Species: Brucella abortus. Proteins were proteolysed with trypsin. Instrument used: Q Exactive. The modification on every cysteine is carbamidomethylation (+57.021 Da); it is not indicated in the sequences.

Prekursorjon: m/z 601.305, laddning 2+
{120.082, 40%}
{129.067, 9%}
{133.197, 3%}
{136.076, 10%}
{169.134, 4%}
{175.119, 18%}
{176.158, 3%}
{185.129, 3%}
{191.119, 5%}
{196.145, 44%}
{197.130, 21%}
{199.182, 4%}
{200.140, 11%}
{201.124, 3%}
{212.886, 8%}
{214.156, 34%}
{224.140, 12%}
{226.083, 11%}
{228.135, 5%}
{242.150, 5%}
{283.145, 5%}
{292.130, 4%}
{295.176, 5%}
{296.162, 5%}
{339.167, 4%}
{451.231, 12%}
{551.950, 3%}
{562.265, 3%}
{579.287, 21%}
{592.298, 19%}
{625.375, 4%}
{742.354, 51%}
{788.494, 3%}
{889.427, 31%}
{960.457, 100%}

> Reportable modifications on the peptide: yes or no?
No, none to report.

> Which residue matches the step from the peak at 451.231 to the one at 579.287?
Peak-to-peak difference 128.056; matches glutamine (Q), residue mass 128.059.

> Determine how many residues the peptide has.
It has 9 residues.

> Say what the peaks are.
imm. F 120.082, imm. Y 136.076, y1+ 175.119, internal-IA 185.129, a2+ 214.156, b2-H2O+ 224.140, b2+ 242.150, internal-YQ 292.130, b3-H2O+ 295.176, b3-NH3+ 296.162, y3+ 451.231, y4-NH3+ 562.265, y4+ 579.287, p-H2O++ 592.298, y5+ 742.354, y6+ 889.427, y7+ 960.457

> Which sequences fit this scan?
QIAFYQFER - 0.99

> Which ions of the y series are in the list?
y1, y3, y4, y5, y6 and y7.